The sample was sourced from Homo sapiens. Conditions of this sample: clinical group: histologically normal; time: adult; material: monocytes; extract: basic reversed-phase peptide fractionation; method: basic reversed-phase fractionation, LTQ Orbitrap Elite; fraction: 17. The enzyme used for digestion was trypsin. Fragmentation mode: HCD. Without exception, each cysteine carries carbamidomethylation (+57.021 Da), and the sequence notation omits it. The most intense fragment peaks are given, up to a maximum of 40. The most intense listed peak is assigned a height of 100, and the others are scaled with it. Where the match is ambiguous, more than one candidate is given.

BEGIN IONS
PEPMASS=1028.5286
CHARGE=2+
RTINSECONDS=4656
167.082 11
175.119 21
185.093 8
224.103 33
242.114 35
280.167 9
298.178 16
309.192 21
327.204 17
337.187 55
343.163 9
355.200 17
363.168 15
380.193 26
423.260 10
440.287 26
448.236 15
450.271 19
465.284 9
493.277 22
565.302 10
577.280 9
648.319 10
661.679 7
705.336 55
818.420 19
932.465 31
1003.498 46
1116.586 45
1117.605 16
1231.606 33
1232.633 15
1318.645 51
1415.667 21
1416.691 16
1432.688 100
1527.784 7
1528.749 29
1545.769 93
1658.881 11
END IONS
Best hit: [+43.0058]-IGPSILNSDLANLGAECLR - 99%
Mods: carbamylation on the N-terminus; Monoisotopic mass: 2055.0419 Da; Error: +0.4 ppm; Matched intensity: 74%; Source protein: Ribulose-phosphate 3-epimerase (RPE, Q96AT9); Location: 7-25; Order not shown by the fragments: I1-I5, C17-L18
Interpreted peaks: 167.08 = internal PS-H2O | 175.12 = y1 | 185.09 = internal PS | 224.10 = internal GPS-H2O | 242.11 = internal GPS | 280.17 = internal PSI-H2O | 298.18 = internal PSI | 355.20 = internal GPSI | 380.19 = b4-H2O | 448.24 = y3 | 493.28 = b5-H2O | 577.28 = y4 | 648.32 = y5 | 705.34 = y6 | 818.42 = y7 | 932.47 = y8 | 1003.50 = y9 | 1116.59 = y10 | 1231.61 = y11 | 1318.65 = y12 | 1415.67 = y13-NH3 | 1432.69 = y13 | 1528.75 = y14-NH3 | 1545.77 = y14